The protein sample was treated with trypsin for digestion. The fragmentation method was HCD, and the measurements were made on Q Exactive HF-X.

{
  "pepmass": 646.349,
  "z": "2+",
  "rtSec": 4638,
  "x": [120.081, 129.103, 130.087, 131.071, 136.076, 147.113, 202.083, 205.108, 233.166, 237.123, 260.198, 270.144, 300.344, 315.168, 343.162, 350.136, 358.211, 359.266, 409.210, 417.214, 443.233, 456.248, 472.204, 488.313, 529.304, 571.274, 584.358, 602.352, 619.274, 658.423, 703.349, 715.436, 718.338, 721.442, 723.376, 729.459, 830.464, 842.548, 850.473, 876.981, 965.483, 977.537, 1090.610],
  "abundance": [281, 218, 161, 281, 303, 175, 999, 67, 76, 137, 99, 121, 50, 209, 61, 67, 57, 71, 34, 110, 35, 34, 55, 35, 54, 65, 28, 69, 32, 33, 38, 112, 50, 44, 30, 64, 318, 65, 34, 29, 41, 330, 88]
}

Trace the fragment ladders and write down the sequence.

The precursor appears at m/z 646.349 with charge 2+; its neutral mass is 1290.683 Da.

Start at 19.018 (water plus a proton) and follow the y series from the C-terminus:
y1 147.113: +128.095 = K
y2 260.198: +113.085 = L/I
y3 359.266: +99.068 = V
y4 488.313: +129.047 = E
y5 602.352: +114.039 = N
y6 715.436: +113.084 = L/I
y7 830.464: +115.028 = D
y8 977.537: +147.073 = F
y9 1090.610: +113.073 = L/I
Difference between MH+ and the last y ion: 201.08 = a gap that may be N + S (this step gives no order)

b series read N-terminus first; origin at a proton (1.007):
b2 202.083: +201.076 = a gap that may be N + S (this step gives no order)
b3 315.168: +113.085 = L/I

Partial sequence: (201.076 Da)LFDLNEVLK. Any L could be I.

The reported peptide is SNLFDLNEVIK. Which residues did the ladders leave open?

201.076: SN, 201.075 by calculation
Total: 1290.682 Da calculated, 1290.683 Da from the precursor.

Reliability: 99%
Annotated peaks:
* 202.083 = b(2)
* 977.537 = y(8)
* 830.464 = y(7)
* 120.081 = immonium F
* 129.103 = y(1)-H2O
* 315.168 = b(3)
* 147.113 = y(1)
* 130.087 = y(1)-NH3
* 715.436 = y(6)
* 260.198 = y(2)
* 1090.610 = y(9)
* 359.266 = y(3)
* 602.352 = y(5)
* 343.162 = int. DLN
* 472.204 = int. DLNE
* 488.313 = y(4)
* 456.248 = int. LNEV